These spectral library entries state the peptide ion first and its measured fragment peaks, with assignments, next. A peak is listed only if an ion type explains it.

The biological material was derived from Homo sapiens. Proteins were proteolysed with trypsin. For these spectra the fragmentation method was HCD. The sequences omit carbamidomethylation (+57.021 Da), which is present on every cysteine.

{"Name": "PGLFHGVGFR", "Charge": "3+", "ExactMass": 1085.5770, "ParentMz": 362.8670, "mz": [110.072,112.087,120.081,127.087,143.118,155.082,158.092,171.113,175.119,177.102,195.088,205.097,240.171,257.139,268.166,276.651,285.134,305.161,318.182,336.683,379.209,387.239,398.219,410.217,415.235,455.240,466.762,478.278,495.271,518.276,535.300,609.314,672.359,819.424], "height": [62,1,30,5,9,15,6,5,16,4,5,2,3,7,23,20,11,17,1,49,30,16,1,15,9,4,3,20,32,3,100,1,32,10], "annotation": ["imm. H","imm. R-NH3","imm. F","a2","int GL-CO","b2","y1-NH3","int GL","y1","int GF-CO","int HG","int GF","a3","int FH-CO","b3","b5++","int FH","b6++","int GLF","y6++","y3","a4","int LFH","y7++","b4","int GLFH","y8++","y4","y9++","y5-NH3","y5","b6","y6","y7"]}
Probability: 99%

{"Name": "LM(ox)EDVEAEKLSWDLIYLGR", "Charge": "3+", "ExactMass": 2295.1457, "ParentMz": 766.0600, "mz": [102.055,136.076,158.092,159.092,175.119,197.128,232.141,261.127,300.157,326.134,326.172,344.146,345.223,389.147,390.167,392.111,415.185,441.199,505.196,508.288,621.371,682.387,734.456,740.349,849.481,869.388,1035.562,1122.594,1235.679,1363.777], "height": [22,91,13,27,38,41,19,37,9,13,10,19,17,10,10,19,11,9,10,70,40,8,80,8,51,9,44,100,55,17], "annotation": ["imm. E","imm. Y","y1-NH3","imm. W","y1","b2-CH4SO","y2","b2","int VEA","int EDV-H2O","b3-CH4SO","int EDV","y3","int SWD","b3","int M(ox)ED","int DVEA","b4-CH4SO","b4","y4","y5","y11++","y6","b7-CH4SO","y7","b8-CH4SO","y8","y9","y10","y11"]}
Probability: 99%